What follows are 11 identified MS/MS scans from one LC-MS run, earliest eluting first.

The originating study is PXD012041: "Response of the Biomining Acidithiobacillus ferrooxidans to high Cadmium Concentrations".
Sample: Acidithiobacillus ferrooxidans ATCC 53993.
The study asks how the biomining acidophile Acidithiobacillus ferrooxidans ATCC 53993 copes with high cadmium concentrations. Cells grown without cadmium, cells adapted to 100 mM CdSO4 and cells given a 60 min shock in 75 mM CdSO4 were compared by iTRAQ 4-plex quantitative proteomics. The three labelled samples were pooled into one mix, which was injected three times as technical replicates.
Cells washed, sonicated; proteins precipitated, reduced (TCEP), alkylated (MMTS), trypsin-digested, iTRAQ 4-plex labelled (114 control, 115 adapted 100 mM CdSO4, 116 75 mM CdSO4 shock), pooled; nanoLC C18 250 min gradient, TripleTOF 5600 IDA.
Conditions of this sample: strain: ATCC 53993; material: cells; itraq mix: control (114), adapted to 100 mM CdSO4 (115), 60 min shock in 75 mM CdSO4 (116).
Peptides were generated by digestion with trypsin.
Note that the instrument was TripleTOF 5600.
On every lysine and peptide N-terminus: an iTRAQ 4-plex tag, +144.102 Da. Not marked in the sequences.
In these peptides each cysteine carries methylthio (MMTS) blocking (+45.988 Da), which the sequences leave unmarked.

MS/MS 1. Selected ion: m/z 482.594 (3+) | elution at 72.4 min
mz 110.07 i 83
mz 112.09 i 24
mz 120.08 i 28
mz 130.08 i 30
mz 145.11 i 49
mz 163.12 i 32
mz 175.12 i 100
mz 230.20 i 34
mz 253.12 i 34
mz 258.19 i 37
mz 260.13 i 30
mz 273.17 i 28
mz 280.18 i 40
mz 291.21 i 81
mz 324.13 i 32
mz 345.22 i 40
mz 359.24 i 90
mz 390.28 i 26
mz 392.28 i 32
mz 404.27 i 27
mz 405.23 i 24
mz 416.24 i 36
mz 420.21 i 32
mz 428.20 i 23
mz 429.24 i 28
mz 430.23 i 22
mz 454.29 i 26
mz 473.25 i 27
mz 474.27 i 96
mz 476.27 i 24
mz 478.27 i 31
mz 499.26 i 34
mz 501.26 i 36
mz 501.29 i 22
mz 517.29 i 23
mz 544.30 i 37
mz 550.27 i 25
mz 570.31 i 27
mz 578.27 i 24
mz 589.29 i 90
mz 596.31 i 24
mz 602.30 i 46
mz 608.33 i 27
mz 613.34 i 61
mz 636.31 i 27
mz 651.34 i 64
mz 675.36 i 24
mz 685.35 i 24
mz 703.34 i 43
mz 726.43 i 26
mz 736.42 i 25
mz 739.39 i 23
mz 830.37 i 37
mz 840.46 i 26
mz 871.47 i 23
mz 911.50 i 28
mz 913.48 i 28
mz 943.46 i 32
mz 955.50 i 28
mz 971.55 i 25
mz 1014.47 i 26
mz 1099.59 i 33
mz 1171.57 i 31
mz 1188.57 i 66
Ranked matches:
1. LSEDNIRDALR | 98%
Calculated mass: 1444.7756 Da | Intensity explained: 34% | Bond coverage: 6 of 10
Explained peaks: 112.09 [imm R-17]; 145.11 [intact tag]; 175.12 [y1]; 230.20 [a1]; 345.22 [b2]; 359.24 [y3]; 429.24 [y7^2]; 474.27 [b3]; 499.26 [internal DNIR]; 589.29 [b4]; 613.34 [y5-17]; 703.34 [b5]; 726.43 [y6-17]; 840.46 [y7-17]; 955.50 [b7-17]; 1171.57 [y10-17]

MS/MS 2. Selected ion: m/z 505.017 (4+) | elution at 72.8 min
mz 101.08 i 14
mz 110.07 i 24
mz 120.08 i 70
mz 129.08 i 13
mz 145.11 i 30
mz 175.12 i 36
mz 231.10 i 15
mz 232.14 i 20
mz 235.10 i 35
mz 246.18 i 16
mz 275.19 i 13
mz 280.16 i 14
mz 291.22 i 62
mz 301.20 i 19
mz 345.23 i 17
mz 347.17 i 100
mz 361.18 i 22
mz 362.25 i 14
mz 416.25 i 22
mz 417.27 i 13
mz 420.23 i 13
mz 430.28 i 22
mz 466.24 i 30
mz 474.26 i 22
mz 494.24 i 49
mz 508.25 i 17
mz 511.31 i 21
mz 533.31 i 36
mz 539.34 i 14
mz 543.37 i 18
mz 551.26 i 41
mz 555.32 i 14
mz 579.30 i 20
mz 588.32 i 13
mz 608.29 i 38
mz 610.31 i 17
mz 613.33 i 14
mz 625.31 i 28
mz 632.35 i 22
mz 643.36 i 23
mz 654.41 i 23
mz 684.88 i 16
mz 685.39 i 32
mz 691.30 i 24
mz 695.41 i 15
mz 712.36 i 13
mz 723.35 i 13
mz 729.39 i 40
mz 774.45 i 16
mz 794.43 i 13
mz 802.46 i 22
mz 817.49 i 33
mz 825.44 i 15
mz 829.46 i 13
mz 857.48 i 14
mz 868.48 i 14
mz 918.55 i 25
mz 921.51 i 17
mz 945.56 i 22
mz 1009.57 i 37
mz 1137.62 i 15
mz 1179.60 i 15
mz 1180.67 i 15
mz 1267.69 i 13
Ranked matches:
1. SDFGGQTDFTEQIRK | 99%
Calculated mass: 2016.0156 Da | Intensity explained: 37% | Bond coverage: 9 of 14
Explained peaks: 120.08 [imm F]; 232.14 [b1]; 291.22 [y1]; 347.17 [b2]; 430.28 [y2-17]; 466.24 [a3]; 494.24 [b3]; 533.31 [y7^2]; 543.37 [y3-17]; 551.26 [b4]; 608.29 [b5]; 632.35 [y9-18^2]; 817.49 [y5]; 918.55 [y6]

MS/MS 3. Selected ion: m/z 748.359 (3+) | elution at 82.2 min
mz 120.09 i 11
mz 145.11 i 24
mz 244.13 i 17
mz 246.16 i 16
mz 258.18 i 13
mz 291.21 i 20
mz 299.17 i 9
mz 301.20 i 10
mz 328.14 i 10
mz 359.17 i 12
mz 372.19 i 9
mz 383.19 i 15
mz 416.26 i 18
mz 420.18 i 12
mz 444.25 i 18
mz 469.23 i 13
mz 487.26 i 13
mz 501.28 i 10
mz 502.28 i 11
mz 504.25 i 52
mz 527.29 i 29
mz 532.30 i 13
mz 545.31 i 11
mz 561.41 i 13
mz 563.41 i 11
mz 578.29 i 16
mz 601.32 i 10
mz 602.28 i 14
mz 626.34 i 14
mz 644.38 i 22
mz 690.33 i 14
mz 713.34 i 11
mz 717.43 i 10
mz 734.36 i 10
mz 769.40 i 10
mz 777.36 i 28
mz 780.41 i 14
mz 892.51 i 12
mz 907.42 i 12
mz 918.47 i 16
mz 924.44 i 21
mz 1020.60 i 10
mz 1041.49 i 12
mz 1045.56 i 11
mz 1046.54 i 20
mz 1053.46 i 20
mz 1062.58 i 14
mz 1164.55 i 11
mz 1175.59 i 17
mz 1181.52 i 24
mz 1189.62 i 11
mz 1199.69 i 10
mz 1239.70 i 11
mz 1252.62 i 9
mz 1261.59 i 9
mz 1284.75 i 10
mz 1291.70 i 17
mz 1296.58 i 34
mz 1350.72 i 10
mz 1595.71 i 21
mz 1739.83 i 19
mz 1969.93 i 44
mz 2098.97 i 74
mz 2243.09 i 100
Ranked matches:
1. EGLTVFRDQEFSADQNSR | 90%
Calculated mass: 2242.0736 Da | Intensity explained: 39% | Bond coverage: 8 of 17
Explained peaks: 145.11 [intact tag]; 246.16 [a1]; 359.17 [y3-17]; 416.26 [a3]; 444.25 [b3]; 504.25 [y4]; 527.29 [b4-18]; 545.31 [b4]; 644.38 [b5]; 777.36 [y7]; 1053.46 [y9]; 1062.58 [b8]; 1181.52 [y10]; 1739.83 [b14]; 1969.93 [y17]; 2243.09 [precursor]

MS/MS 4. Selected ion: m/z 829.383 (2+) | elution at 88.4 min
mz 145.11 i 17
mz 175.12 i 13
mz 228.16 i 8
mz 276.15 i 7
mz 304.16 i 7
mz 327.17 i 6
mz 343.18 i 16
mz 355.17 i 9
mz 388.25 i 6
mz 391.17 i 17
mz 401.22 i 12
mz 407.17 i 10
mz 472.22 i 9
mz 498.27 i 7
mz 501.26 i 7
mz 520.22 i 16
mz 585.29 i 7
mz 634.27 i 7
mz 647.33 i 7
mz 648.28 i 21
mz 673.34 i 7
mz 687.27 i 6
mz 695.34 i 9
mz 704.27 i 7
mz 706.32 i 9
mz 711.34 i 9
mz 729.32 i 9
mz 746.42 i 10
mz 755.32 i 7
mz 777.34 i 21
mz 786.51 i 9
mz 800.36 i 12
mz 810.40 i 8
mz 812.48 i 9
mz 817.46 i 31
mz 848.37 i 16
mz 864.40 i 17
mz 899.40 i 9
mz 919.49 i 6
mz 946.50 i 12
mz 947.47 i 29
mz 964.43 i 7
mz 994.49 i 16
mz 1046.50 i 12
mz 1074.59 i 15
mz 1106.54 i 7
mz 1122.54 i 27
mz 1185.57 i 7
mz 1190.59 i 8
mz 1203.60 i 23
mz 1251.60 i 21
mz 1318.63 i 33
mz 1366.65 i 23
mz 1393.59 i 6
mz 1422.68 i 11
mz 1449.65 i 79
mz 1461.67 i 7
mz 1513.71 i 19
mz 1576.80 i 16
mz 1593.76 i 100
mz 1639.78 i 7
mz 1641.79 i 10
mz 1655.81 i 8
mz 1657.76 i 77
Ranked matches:
1. MDEQEAVFM[Oxidation]IER | 90%
Calculated mass: 1656.7609 Da | Intensity explained: 19% | Bond coverage: 7 of 11 | Protein match: Protein-export protein SecB (secB, B5EKH2)
Explained peaks: 276.15 [b1]; 304.16 [y2]; 391.17 [b2]; 520.22 [b3]; 648.28 [b4]; 711.34 [y5]; 810.40 [y6]; 848.37 [b6]; 946.50 [y8-64]; 1657.76 [precursor]

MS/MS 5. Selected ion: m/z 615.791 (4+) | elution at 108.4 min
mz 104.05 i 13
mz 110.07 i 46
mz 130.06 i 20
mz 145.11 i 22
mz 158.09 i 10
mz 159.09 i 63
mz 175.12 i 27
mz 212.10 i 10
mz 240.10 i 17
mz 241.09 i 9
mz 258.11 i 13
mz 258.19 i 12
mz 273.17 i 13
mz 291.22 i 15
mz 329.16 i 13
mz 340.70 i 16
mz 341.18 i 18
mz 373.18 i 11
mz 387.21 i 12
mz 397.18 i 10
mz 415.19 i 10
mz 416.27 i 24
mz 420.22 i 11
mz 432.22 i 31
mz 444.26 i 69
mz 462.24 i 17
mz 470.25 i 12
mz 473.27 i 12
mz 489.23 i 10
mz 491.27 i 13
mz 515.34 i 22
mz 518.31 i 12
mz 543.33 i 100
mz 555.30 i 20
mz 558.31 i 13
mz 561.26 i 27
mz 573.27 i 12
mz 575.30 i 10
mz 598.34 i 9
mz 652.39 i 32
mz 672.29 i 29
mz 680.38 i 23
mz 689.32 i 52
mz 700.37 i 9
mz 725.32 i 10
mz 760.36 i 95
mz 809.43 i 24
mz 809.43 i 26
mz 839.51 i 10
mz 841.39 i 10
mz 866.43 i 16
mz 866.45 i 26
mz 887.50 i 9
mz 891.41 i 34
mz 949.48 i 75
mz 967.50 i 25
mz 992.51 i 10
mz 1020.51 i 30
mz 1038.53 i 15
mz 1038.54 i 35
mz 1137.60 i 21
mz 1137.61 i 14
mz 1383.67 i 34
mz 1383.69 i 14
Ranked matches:
1. IGEVHEGTAVMDWMAQEQER | 99%
Calculated mass: 2459.1331 Da | Intensity explained: 66% | Bond coverage: 15 of 19 | Protein match: Elongation factor G (fusA, B5ELX6)
Explained peaks: 104.05 [imm M]; 110.07 [imm H]; 145.11 [intact tag]; 158.09 [y1-17]; 159.09 [imm W]; 175.12 [y1]; 240.10 [internal QE-18]; 258.11 [internal QE]; 258.19 [b1]; 340.70 [b5^2]; 415.19 [y3-17]; 416.27 [a3]; 432.22 [y3]; 444.26 [b3]; 543.33 [b4]; 561.26 [y4]; 652.39 [a5]; 672.29 [y5-17]; 680.38 [b5]; 689.32 [y5]; 760.36 [y6]; 809.43 [b6]; 866.45 [b7]; 949.48 [b8-18]; 967.50 [b8]; 1020.51 [b9-18]; 1038.53 [b9]; 1137.60 [b10]; 1383.67 [b12]

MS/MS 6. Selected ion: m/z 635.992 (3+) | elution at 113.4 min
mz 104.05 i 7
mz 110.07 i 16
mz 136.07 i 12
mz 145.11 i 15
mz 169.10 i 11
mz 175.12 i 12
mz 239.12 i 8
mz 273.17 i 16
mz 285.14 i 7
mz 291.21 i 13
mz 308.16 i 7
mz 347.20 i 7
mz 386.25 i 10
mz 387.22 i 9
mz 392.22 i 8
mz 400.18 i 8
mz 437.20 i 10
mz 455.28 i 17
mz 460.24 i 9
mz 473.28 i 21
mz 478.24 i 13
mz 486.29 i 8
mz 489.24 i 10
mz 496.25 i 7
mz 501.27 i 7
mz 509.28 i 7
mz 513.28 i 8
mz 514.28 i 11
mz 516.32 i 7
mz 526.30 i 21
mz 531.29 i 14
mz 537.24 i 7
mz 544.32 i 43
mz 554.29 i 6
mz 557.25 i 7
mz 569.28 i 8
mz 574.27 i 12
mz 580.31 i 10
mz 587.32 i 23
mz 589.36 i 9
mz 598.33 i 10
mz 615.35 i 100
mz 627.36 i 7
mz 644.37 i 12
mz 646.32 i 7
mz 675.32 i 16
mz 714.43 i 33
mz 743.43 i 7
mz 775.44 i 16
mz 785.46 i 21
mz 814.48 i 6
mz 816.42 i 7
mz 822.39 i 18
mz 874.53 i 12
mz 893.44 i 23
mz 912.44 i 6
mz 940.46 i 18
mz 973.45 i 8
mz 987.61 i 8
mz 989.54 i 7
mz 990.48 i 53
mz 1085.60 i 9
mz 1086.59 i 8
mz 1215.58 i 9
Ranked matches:
1. QLSAAVAMPAFTHFDR | 99%
Calculated mass: 1904.9689 Da | Intensity explained: 54% | Bond coverage: 13 of 15 | Protein match: 2,3-bisphosphoglycerate-independent phosphoglycerate mutase (gpmI-1, B7JBS1)
Explained peaks: 104.05 [imm M]; 110.07 [imm H]; 145.11 [intact tag]; 175.12 [y1]; 273.17 [b1]; 285.14 [internal HF]; 386.25 [b2]; 455.28 [b3-18]; 473.28 [b3]; 544.32 [b4]; 557.25 [y4-17]; 574.27 [y4]; 598.33 [b5-17]; 615.35 [b5]; 646.32 [y11^2]; 675.32 [y5]; 714.43 [b6]; 785.46 [b7]; 822.39 [y6]; 893.44 [y7]; 973.45 [y8-17]; 990.48 [y8]

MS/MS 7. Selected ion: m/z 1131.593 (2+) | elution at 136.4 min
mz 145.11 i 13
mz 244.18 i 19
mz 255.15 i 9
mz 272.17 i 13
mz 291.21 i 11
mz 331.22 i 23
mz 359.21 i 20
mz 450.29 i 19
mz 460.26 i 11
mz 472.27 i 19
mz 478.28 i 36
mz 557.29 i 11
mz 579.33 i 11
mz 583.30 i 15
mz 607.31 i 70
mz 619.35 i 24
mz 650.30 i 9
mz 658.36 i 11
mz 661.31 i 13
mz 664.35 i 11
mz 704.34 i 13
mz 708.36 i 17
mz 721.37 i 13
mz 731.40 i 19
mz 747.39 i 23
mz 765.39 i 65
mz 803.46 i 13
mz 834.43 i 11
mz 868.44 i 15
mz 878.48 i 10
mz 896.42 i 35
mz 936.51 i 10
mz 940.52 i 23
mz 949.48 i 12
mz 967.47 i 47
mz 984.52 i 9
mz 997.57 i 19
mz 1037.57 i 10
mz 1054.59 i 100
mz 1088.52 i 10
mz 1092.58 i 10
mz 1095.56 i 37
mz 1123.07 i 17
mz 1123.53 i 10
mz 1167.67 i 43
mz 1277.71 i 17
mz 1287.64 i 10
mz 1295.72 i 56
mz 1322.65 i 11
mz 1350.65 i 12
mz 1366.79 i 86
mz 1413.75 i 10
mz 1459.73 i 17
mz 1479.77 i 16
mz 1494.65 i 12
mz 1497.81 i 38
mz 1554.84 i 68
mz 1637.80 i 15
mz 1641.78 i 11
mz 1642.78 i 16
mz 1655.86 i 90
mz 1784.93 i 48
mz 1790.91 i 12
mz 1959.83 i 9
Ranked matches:
1. VSFETGMAQLGGHALFLSPR | 99%
Calculated mass: 2261.1749 Da | Intensity explained: 75% | Bond coverage: 16 of 19
Explained peaks: 145.11 [intact tag]; 244.18 [b1]; 255.15 [y2-17]; 272.17 [y2]; 359.21 [y3]; 450.29 [a3]; 460.26 [b3-18]; 478.28 [b3]; 579.33 [a4]; 607.31 [b4]; 619.35 [y5]; 708.36 [b5]; 721.37 [b13-18^2]; 747.39 [b6-18]; 765.39 [b6]; 868.44 [a7]; 896.42 [b7]; 940.52 [y8]; 949.48 [b8-18]; 967.47 [b8]; 997.57 [y9]; 1037.57 [y10-17]; 1054.59 [y10]; 1123.07 [precursor-17^2]; 1167.67 [y11]; 1277.71 [y12-18]; 1295.72 [y12]; 1322.65 [b12]; 1366.79 [y13]; 1459.73 [b13]; 1479.77 [y14-18]; 1497.81 [y14]; 1554.84 [y15]; 1655.86 [y16]; 1784.93 [y17]; 1790.91 [b16]

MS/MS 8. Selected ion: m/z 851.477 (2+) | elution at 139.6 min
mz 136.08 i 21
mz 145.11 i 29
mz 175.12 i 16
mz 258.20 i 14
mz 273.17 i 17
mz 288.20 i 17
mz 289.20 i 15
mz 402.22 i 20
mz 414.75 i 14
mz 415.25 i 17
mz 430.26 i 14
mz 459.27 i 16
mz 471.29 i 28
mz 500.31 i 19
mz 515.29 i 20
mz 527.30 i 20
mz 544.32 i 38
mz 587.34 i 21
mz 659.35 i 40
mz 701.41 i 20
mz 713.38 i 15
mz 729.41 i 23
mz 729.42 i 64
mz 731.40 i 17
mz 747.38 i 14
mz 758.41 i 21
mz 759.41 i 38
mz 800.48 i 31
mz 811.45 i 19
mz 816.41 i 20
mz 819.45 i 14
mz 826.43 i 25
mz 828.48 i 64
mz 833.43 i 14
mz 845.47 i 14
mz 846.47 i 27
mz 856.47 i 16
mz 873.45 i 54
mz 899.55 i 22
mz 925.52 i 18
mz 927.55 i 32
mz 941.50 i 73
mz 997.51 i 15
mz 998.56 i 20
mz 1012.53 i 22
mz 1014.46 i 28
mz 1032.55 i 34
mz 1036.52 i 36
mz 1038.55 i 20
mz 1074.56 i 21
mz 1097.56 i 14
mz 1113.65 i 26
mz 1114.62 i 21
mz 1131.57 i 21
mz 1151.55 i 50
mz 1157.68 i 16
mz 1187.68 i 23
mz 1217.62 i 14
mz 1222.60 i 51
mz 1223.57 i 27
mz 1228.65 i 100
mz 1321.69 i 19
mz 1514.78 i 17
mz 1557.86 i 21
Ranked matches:
1. QEILNNISILMGGR | 90%
Calculated mass: 1700.9365 Da | Intensity explained: 16% | Bond coverage: 6 of 13 | Protein match: ATP-dependent zinc metalloprotease FtsH (ftsH, A0A2W1K2A9)
Explained peaks: 145.11 [intact tag]; 175.12 [y1]; 273.17 [b1]; 402.22 [b2]; 414.75 [y8-18^2]; 515.29 [b3]; 828.48 [y8-18]; 846.47 [y8]; 856.47 [b6]; 1074.56 [y10]; 1187.68 [y11]
Further peaks fit a co-eluting peptide: RLWEVVADDVADYDVDQQIR, 3+, precursor 850.44. Ions: 288.20 [y2]; 544.32 [y4]; 659.35 [y5]; 729.42 [b4]; 758.41 [y6]; 927.55 [b6]; 1228.65 [b9]

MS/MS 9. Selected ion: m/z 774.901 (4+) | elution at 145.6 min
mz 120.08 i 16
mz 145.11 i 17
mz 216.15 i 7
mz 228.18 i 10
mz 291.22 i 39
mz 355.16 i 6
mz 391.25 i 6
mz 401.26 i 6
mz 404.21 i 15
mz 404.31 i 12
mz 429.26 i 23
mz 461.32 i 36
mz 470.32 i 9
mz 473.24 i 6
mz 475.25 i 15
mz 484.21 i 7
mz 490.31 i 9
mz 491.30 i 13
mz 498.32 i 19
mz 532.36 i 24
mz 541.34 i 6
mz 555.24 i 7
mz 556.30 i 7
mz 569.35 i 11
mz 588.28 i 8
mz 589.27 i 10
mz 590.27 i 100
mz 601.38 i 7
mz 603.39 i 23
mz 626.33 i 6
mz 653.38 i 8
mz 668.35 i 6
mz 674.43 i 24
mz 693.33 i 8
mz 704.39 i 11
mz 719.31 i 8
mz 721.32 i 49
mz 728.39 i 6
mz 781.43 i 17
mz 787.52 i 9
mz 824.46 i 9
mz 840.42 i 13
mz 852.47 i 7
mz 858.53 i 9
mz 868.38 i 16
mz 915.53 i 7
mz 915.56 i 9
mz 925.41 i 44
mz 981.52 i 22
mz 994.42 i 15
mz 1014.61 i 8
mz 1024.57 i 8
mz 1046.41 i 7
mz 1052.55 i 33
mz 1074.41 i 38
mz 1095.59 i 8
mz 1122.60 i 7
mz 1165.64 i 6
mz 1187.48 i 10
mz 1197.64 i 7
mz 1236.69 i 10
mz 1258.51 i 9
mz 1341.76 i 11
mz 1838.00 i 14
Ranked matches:
1. AMGADMFGCLAPQKPGEAEAIAAAGLK | 99%
Calculated mass: 3095.5642 Da | Intensity explained: 60% | Bond coverage: 16 of 26 | Protein match: Fructose-1,6-bisphosphatase (glpX, A0A2W1K1G0)
Explained peaks: 120.08 [imm F]; 145.11 [intact tag]; 291.22 [y1]; 355.16 [internal PGEA]; 401.26 [internal QK]; 404.21 [b3]; 461.32 [y3]; 475.25 [b4]; 484.21 [internal PGEAE]; 498.32 [internal PQK]; 532.36 [y4]; 555.24 [internal PGEAEA]; 569.35 [internal APQK]; 590.27 [b5]; 603.39 [y5]; 674.43 [y6]; 721.32 [b6]; 781.43 [internal PQKPGE]; 787.52 [y7]; 868.38 [b7]; 925.41 [b8]; 1046.41 [a9]; 1074.41 [b9]; 1187.48 [b10]; 1258.51 [b11]; 1341.76 [y13]

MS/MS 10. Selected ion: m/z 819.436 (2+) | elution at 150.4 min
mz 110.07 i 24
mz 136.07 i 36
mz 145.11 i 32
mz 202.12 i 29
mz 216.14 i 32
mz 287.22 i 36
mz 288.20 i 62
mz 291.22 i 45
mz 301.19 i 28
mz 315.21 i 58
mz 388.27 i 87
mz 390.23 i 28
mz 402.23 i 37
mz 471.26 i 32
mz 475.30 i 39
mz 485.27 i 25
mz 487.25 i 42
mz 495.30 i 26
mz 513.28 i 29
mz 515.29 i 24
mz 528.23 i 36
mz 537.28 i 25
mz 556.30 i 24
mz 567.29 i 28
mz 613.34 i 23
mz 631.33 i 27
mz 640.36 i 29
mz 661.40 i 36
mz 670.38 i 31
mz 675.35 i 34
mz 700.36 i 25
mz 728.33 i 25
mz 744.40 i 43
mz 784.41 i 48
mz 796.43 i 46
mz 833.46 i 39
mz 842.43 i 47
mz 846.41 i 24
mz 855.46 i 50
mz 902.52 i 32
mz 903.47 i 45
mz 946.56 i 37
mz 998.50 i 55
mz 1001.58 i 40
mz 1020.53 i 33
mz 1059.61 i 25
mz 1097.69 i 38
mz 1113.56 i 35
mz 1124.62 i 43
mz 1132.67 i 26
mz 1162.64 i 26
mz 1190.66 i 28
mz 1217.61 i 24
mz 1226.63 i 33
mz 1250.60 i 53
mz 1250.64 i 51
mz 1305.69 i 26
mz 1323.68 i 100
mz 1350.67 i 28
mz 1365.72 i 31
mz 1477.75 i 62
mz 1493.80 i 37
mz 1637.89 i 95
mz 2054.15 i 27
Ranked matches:
1. GLPLDSDFVFDLR | 90%
Calculated mass: 1636.8583 Da | Intensity explained: 19% | Bond coverage: 5 of 12 | Protein match: Nucleotide-binding protein Lferr_2629 (Lferr_2629, B5EQC6)
Explained peaks: 145.11 [intact tag]; 287.22 [a2]; 315.21 [b2]; 796.43 [y6]; 842.43 [b7]; 998.50 [y8]; 1217.61 [b10-18]; 1226.63 [y10]; 1323.68 [y11]; 1350.67 [b11]

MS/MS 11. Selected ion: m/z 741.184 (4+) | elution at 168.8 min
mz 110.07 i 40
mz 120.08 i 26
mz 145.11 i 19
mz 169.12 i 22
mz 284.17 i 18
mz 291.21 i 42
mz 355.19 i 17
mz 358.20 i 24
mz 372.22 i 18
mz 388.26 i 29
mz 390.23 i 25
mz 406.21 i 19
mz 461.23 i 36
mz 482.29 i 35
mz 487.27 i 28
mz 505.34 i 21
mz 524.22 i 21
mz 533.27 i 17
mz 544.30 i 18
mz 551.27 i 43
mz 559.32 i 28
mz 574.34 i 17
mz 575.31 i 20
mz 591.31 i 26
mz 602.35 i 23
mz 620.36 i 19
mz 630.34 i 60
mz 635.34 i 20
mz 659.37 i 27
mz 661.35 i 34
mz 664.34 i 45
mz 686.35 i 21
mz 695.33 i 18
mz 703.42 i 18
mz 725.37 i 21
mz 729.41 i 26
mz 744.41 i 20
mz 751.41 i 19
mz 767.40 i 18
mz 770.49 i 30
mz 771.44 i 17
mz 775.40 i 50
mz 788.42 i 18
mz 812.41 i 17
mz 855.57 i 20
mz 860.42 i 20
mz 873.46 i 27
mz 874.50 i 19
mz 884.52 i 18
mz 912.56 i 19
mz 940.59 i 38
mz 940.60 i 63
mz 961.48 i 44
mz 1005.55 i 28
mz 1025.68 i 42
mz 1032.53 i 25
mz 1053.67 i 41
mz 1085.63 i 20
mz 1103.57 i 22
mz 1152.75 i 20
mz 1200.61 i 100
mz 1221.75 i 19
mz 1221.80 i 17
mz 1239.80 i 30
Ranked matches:
1. RVVITGLGIVSPVGVGIPAAWNSITQGR | 90%
Calculated mass: 2960.7045 Da | Intensity explained: 29% | Bond coverage: 11 of 27 | Protein match: 3-oxoacyl-[acyl-carrier-protein] synthase 2 (fabF, A0A2W1KK83)
Explained peaks: 145.11 [intact tag]; 661.35 [y6]; 770.49 [b6]; 775.40 [y7]; 940.60 [b8]; 961.48 [y8]; 1032.53 [y9]; 1053.67 [b9]; 1085.63 [b21-17^2]; 1103.57 [y10]; 1152.75 [b10]; 1200.61 [y11]; 1221.80 [b11-18]; 1239.80 [b11]